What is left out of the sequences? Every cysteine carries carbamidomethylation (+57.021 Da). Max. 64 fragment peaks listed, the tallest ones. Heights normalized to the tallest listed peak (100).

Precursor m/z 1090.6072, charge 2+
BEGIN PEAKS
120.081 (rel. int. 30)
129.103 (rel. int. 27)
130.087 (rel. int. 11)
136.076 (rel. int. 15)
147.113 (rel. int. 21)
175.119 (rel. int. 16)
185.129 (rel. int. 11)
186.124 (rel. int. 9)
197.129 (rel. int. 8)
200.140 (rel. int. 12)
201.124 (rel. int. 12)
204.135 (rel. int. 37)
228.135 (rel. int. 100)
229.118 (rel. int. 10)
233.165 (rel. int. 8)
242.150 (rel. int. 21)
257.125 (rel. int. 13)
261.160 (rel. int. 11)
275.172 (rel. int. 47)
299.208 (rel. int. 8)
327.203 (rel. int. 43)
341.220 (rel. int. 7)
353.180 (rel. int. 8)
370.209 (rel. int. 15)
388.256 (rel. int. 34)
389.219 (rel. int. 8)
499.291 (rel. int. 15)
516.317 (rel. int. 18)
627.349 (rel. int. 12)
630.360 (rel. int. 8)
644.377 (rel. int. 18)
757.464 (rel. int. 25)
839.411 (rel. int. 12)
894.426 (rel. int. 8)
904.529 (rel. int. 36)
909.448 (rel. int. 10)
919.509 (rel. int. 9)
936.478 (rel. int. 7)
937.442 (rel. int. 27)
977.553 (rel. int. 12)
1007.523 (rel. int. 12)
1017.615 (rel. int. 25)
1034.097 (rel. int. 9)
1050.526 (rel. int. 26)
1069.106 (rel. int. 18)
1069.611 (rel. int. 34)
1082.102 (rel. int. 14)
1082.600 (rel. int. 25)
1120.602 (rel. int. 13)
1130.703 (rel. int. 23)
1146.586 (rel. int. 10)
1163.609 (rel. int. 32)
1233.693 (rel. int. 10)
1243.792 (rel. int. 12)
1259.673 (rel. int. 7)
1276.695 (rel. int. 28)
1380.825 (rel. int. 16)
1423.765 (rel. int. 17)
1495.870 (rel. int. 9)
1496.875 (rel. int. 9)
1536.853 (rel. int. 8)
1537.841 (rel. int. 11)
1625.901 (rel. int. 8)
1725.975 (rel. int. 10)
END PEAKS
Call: (carb)-ALVQTEDHLLLFLQQLAGK
Conf.: 99%
Elemental formula: C99H162N26O29
Monoisotopic mass: 2179.2001 Da
Bond coverage: 16 of 18
Source protein: ER membrane protein complex subunit 1 (EMC1, Q8N766)
Species: Homo sapiens
Measured neutral mass: 2179.200 Da
Order not shown by the fragments: A1-L2, T5-E6
Matched peaks: 120.081: F immonium; 129.103: y1-18; 130.087: y1-17; 147.113: y1; 185.129: int. LA; 186.124: y2-18; 200.140: a2; 204.135: y2; 228.135: b2; 233.165: int. LF-28; 242.150: int. LQ; 257.125: int. QQ; 261.160: int. LF; 275.172: y3; 299.208: a3; 327.203: b3; 341.220: int. LVQ; 370.209: int. LQQ; 388.256: y4; 389.219: int. FLQ; 499.291: y5-17; 516.317: y5; 627.349: y6-17; 644.377: y6; 757.464: y7; 904.529: y8; 909.448: a8; 937.442: b8; 1017.615: y9; 1050.526: b9; 1082.102: parent-17^2; 1082.600: parent-17^2 M+1; 1130.703: y10; 1146.586: b10-17; 1163.609: b10; 1243.792: y11; 1259.673: b11-17; 1276.695: b11; 1380.825: y12; 1423.765: b12; 1495.870: y13; 1496.875: y13 M+1; 1536.853: b13; 1725.975: y15

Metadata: Sample organism: Homo sapiens. Sample conditions: run type: fraction series; strain: HEK293; material: cells; dose: 250 µg peptide; fraction: 02. Digestion: trypsin. For these spectra the fragmentation method was HCD.